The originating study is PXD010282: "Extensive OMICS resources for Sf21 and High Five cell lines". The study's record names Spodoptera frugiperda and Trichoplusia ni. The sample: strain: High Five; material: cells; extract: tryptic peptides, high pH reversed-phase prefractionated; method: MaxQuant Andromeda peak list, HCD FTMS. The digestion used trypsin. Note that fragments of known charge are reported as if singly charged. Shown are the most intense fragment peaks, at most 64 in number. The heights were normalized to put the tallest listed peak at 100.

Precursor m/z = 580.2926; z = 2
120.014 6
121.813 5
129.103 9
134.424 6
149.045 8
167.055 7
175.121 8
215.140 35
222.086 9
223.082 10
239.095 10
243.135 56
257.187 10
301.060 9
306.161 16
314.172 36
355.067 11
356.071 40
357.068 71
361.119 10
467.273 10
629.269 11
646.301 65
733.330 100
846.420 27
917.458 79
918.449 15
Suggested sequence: LEALSPQDMR
P(correct): 0.99
Lower-ranked matches: nothing close
Modifications: none | Chemical formula: C48H82N14O17S | Share of listed intensity explained: 64% | Cleavages seen: 6 of 9 | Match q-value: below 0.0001 | Taxon: Trichoplusia ni | Neutral mass: 1158.571 Da | Order not shown by the fragments: L1-E2, P6-D8
Ion assignments: 175.121 y1, 306.161 y2, 646.301 y5, 733.330 y6, 846.420 y7, 917.458 y8, 243.135 b2, 314.172 b3, 629.269 y5-17, 215.140 a2